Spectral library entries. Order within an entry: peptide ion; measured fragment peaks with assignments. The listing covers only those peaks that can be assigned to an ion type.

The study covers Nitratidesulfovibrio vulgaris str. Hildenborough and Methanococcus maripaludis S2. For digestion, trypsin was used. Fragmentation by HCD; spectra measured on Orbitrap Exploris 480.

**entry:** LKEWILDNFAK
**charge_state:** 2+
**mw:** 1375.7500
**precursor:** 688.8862
m/e & INTENSITY % & label \\
129.102 & 100 & y(1)-H2O \\
1135.580 & 71 & y(9) \\
1006.537 & 41 & y(8) \\
707.373 & 34 & y(6) \\
820.458 & 28 & y(7) \\
632.341 & 24 & y(10)^2 \\
242.187 & 23 & b(2) \\
371.230 & 21 & b(3) \\
479.262 & 15 & y(4) \\
594.289 & 15 & y(5) \\
1117.570 & 10 & y(9)-H2O \\
147.113 & 8 & y(1) \\
557.308 & 8 & b(4) \\
218.150 & 7 & y(2) \\
670.395 & 6 & b(5) \\
120.081 & 6 & immonium F \\
316.129 & 5 & internal EW \\
240.135 & 5 & internal KE-H2O \\
365.220 & 4 & y(3) \\
429.214 & 4 & internal EWI \\
353.217 & 4 & b(3)-H2O \\
130.087 & 4 & y(1)-NH3 \\
225.161 & 4 & b(2)-NH3 \\
680.370 & 3 & precursor-NH3^2 \\
490.228 & 3 & internal LDNF \\
462.234 & 3 & y(4)-NH3 \\
898.503 & 3 & b(7) \\
623.830 & 3 & y(10)-NH3^2 \\
1012.555 & 2 & b(8) \\
989.502 & 2 & y(8)-NH3 \\
444.224 & 2 & internal KEW \\
411.201 & 2 & internal EWI-H2O \\
783.477 & 2 & b(6) \\
258.144 & 2 & internal KE \\
343.162 & 2 & internal LDN \\
679.885 & 2 & precursor-H2O^2 \\
1263.674 & 2 & y(10) \\
102.055 & 2 & immonium E \\
1159.613 & 2 & b(9) \\
298.120 & 2 & internal EW-H2O \\
//
ID confidence: very high, 99%

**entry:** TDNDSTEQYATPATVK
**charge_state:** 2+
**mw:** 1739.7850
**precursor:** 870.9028
m/e & INTENSITY % & label \\
515.321 & 100 & y(5) \\
850.472 & 53 & y(8) \\
687.407 & 38 & y(7) \\
616.369 & 37 & y(6) \\
978.530 & 36 & y(9) \\
1107.580 & 31 & y(10) \\
1208.627 & 30 & y(11) \\
1295.653 & 21 & y(12) \\
446.152 & 21 & b(4) \\
217.083 & 16 & b(2) \\
961.501 & 12 & y(9)-NH3 \\
230.079 & 11 & internal DN \\
347.230 & 10 & y(3) \\
1410.680 & 9 & y(13) \\
147.114 & 9 & y(1) \\
533.187 & 8 & b(5) \\
246.182 & 7 & y(2) \\
129.103 & 6 & y(1)-H2O \\
331.127 & 6 & b(3) \\
891.342 & 6 & b(8) \\
345.107 & 6 & internal DND \\
497.314 & 5 & y(5)-H2O \\
515.172 & 5 & b(5)-H2O \\
369.217 & 5 & internal PATV \\
669.397 & 4 & y(7)-H2O \\
189.089 & 4 & a(2) \\
428.145 & 4 & b(4)-H2O \\
317.112 & 4 & internal NDS \\
745.265 & 3 & b(7)-H2O \\
313.117 & 3 & b(3)-H2O \\
873.331 & 3 & b(8)-H2O \\
130.087 & 3 & y(1)-NH3 \\
//
ID confidence: very high, 99%

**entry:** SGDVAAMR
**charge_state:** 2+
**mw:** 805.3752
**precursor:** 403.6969
m/e & INTENSITY % & label \\
448.235 & 100 & y(4) \\
260.089 & 56 & b(3) \\
547.304 & 35 & y(5) \\
662.331 & 33 & y(6) \\
175.119 & 30 & y(1) \\
377.198 & 25 & y(3) \\
145.061 & 25 & b(2) \\
719.354 & 17 & y(7) \\
187.108 & 16 & internal DV-CO \\
117.066 & 14 & a(2) \\
143.119 & 9 & internal VA-CO \\
289.133 & 7 & y(2)-NH3 \\
215.104 & 5 & internal DV \\
104.053 & 4 & immonium M \\
360.170 & 4 & y(3)-NH3 \\
171.114 & 4 & internal VA \\
286.141 & 3 & internal DVA \\
129.114 & 3 & immonium R \\
274.157 & 3 & y(5)^2 \\
//
ID confidence: very high, 99%